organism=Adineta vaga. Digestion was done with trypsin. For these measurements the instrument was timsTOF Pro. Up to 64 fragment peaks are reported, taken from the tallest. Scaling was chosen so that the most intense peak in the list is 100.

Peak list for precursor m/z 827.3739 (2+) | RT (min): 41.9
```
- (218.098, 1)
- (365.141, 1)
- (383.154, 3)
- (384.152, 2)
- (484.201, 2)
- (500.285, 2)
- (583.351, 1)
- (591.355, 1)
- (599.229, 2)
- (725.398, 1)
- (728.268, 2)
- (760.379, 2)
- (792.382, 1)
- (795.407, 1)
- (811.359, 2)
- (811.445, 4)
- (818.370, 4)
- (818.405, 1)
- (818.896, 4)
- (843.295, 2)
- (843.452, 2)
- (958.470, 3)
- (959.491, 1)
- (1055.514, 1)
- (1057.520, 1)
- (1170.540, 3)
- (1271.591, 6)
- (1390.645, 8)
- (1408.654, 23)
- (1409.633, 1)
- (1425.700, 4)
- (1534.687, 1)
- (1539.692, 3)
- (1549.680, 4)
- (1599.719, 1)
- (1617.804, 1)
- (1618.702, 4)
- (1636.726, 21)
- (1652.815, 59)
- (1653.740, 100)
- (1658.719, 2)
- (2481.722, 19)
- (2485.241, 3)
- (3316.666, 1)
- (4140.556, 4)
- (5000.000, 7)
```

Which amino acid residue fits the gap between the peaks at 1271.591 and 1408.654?
That is a gap of 137.063, so it matches histidine (H) (residue mass 137.059).

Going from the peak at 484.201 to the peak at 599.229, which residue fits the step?
The interval measures 115.028 and matches aspartate (D), residue mass 115.027.

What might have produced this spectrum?
NMHTDEDGYVFAVR [near certain]

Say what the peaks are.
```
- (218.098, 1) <a(2)>
- (365.141, 1) <b(3)-H2O>
- (383.154, 3) <b(3)>
- (384.152, 2) <?>
- (484.201, 2) <b(4)>
- (500.285, 2) <?>
- (583.351, 1) <?>
- (591.355, 1) <y(5)>
- (599.229, 2) <b(5)>
- (725.398, 1) <?>
- (728.268, 2) <b(6)>
- (760.379, 2) <?>
- (792.382, 1) <?>
- (795.407, 1) <?>
- (811.359, 2) <?>
- (811.445, 4) <y(7)>
- (818.370, 4) <precursor-H2O^2>
- (818.405, 1) <?>
- (818.896, 4) <?>
- (843.295, 2) <b(7)>
- (843.452, 2) <?>
- (958.470, 3) <?>
- (959.491, 1) <?>
- (1055.514, 1) <y(9)>
- (1057.520, 1) <?>
- (1170.540, 3) <y(10)>
- (1271.591, 6) <y(11)>
- (1390.645, 8) <y(12)-H2O>
- (1408.654, 23) <y(12)>
- (1409.633, 1) <?>
- (1425.700, 4) <?>
- (1534.687, 1) <?>
- (1539.692, 3) <y(13)>
- (1549.680, 4) <?>
- (1599.719, 1) <?>
- (1617.804, 1) <?>
- (1618.702, 4) <?>
- (1636.726, 21) <?>
- (1652.815, 59) <?>
- (1653.740, 100) <precursor>
- (1658.719, 2) <?>
- (2481.722, 19) <?>
- (2485.241, 3) <?>
- (3316.666, 1) <?>
- (4140.556, 4) <?>
- (5000.000, 7) <?>
```

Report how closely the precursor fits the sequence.
Computed m/z 827.3699, giving +4.8 ppm error.

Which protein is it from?
Protein DIS3 homolog (EDS130_LOCUS1070, A0A813N752, Adineta ricciae), residues 842 to 855 (other genes whose proteins hold it: 1).